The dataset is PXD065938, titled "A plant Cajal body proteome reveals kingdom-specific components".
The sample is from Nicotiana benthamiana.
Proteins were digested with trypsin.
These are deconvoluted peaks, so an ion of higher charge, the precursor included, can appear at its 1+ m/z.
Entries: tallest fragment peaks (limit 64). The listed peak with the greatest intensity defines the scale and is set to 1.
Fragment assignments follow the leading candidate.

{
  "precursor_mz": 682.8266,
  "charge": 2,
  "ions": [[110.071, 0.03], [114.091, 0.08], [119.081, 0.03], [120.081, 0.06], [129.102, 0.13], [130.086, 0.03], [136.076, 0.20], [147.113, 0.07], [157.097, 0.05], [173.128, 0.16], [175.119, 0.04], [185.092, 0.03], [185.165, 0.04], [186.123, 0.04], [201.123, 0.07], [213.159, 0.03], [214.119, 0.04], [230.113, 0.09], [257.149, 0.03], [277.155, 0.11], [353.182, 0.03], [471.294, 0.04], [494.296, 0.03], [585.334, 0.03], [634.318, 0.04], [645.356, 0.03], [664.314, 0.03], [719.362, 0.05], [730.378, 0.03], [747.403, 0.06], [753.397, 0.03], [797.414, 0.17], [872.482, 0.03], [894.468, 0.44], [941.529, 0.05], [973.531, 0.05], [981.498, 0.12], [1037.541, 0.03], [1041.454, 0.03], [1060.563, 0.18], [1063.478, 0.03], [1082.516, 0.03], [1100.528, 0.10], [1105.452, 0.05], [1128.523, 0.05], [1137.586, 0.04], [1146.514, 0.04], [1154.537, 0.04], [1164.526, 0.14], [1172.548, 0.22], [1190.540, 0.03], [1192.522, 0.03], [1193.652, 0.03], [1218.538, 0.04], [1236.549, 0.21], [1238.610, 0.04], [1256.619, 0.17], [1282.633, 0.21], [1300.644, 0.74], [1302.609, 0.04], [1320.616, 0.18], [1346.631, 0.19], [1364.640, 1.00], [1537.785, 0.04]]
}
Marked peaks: 147.113 [y_1 +K]; 494.296 [y_4 +YAL]; 1063.478 [y_9]; 1164.526 [y_10 +T]; 201.123 [b_2 +TV]; 1105.452 [b_10]; 1218.538 [b_11 +L]; 129.102 [y_1-18]; 130.086 [y_1-17]; 1100.528 [y_10-64]; 1146.514 [y_10-18]; 1041.454 [b_10-64]; 1154.537 [b_11-64]; 173.128 [a_2]; 1190.540 [a_11]; 1364.640 [p]; 136.076 [imm Y]
Hits: {"TVTAM[+15.9949]DVVYALK, carrying a calcium ion in place of two protons (+37.947 Da) at an undetermined site": "possible, 40%"}
Neutral mass: 1363.639 Da